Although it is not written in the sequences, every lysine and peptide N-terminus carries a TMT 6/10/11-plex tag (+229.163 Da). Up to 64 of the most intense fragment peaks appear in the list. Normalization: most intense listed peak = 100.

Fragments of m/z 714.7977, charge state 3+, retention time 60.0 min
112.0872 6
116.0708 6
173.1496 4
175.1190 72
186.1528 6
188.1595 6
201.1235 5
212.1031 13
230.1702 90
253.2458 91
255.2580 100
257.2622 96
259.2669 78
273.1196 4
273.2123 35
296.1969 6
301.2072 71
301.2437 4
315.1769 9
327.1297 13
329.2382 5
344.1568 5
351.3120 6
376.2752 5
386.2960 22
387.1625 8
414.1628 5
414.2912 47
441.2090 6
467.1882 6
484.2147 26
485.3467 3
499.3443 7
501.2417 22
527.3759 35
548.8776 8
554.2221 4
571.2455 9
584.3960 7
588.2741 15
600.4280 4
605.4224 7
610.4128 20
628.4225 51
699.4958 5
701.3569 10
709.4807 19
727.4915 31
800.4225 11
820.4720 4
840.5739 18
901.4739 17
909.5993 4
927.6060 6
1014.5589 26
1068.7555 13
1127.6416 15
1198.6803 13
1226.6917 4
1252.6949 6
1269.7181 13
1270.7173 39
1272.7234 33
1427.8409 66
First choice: VIKPTVLIGSSGVGK
Reliability: 90%
Alternatives: none
Modified residues: only the fixed ones
Formula: C90[13C]12H179N20[15N]3O25
Bond coverage: 6 of 14
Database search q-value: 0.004
Residues the ladder does not order: I2-T5, G9-G14
Marked peaks: 376.2752 y1, 820.4720 y7, 329.2382 b1, 499.3443 b5^2+, 548.8776 b6^2+, 605.4224 b7^2+, 301.2437 a1, 230.1702 whole tag
Likely interfering peptide: AILTVLSPNDR, charge 2, m/z 714.43; its peaks: 175.1190 y1, 414.2912 b2, 501.2417 y4, 527.3759 b3, 588.2741 y5, 628.4225 b4, 701.3569 y6, 727.4915 b5, 800.4225 y7, 840.5739 b6, 901.4739 y8, 927.6060 b7, 1014.5589 y9, 1127.6416 y10

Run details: The sample comes from Lathyrus oleraceus subsp. oleraceus. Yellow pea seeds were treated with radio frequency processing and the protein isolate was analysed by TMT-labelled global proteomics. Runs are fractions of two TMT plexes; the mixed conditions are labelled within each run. Enzymatic digestion was performed using trypsin. The peptides were measured on Q Exactive.